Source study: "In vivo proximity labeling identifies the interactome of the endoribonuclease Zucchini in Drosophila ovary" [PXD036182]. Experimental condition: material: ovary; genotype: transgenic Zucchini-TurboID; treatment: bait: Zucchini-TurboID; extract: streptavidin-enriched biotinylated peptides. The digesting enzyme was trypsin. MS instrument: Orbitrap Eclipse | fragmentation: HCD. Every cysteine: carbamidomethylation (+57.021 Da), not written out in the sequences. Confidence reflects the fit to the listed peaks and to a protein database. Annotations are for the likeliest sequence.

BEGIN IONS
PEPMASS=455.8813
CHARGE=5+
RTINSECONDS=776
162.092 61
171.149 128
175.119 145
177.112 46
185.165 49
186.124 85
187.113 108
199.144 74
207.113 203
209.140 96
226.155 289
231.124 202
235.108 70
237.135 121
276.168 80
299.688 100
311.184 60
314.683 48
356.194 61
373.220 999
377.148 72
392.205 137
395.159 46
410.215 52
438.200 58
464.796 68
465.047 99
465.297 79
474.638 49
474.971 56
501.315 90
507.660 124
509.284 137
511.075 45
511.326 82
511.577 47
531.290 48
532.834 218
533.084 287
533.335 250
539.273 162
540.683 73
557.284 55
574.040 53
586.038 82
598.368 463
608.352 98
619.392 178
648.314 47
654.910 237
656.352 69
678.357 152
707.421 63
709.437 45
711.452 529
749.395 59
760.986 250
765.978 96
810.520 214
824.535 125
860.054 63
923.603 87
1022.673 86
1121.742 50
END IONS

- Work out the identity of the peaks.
  171.149 [VV-CO internal], 175.119 [y(1)], 186.124 [GK internal], 187.113 [y(3)^2], 199.144 [VV internal], 207.113 [a(2)], 209.140 [HV-CO internal], 226.155 [PK internal], 235.108 [b(2)], 237.135 [HV internal], 276.168 [y(2)], 299.688 [y(5)^2], 356.194 [y(3)-NH3], 373.220 [y(3)], 410.215 [SGKH internal], 474.638 [y(12)^3], 474.971 [y(12)^3 isotope], 501.315 [y(4)], 507.660 [y(13)^3], 539.273 [b(5)-H2O], 540.683 [y(14)^3], 557.284 [b(5)], 598.368 [y(5)], 619.392 [y(10)^2], 654.910 [y(11)^2], 656.352 [b(6)], 711.452 [y(6)], 760.986 [y(13)^2], 810.520 [y(14)^2], 824.535 [y(7)], 860.054 [y(15)^2]

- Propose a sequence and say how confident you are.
  1. FSGKHVVVIAERKILPKPTR, confident, 99%

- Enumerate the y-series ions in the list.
  y1, y2, y3, y4, y5, y6, y7, y10, y11, y12, y13, y14 and y15.

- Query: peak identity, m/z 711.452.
  m/z 711.452 = y(6); the last 6 residues (LPKPTR), charge 1+.